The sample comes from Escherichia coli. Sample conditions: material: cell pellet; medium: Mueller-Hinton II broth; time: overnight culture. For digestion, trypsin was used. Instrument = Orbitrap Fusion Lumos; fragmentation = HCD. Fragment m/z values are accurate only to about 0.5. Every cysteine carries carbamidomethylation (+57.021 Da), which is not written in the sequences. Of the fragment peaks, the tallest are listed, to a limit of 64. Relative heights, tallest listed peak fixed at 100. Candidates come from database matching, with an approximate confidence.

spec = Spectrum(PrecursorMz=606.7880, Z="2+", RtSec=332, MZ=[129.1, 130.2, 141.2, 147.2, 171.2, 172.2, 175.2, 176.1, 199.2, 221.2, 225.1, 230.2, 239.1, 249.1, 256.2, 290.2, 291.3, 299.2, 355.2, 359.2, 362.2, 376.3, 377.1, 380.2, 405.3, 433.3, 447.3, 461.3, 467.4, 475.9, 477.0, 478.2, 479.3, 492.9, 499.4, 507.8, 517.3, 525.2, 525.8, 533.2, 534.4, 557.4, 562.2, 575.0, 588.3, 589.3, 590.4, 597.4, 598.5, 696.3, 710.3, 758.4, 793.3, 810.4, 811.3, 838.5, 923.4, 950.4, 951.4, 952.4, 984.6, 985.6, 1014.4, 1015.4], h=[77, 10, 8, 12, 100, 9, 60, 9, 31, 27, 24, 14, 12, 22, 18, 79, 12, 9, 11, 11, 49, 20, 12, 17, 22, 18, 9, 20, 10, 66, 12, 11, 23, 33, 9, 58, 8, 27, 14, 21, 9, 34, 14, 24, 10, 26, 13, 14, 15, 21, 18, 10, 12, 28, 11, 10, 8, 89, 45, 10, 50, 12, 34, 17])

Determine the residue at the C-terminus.
R, that is, arginine.

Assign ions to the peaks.
m/z 175.2: y1 +R
m/z 290.2: y2 +D
m/z 405.3: y3 +D
m/z 533.2: y4 +K
m/z 696.3: y5 +Y
m/z 810.4: y6 +N
m/z 479.3: y7(2+) +M[Oxidation]
m/z 1014.4: y8 +G
m/z 507.8: y8(2+)
m/z 557.4: y9(2+) +V
m/z 199.2: b2 +VV
m/z 256.2: b3 +G
m/z 517.3: b5 +M[Oxidation]N
m/z 923.4: b8 +YKD
m/z 793.3: y6-NH3
m/z 171.2: a2
m/z 534.4: y4 13C
m/z 811.3: y6 13C
m/z 1015.4: y8 13C

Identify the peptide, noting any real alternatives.
VVGM[Oxidation]NYKDDR
Estimated probability: 99%
Alternatives: nothing close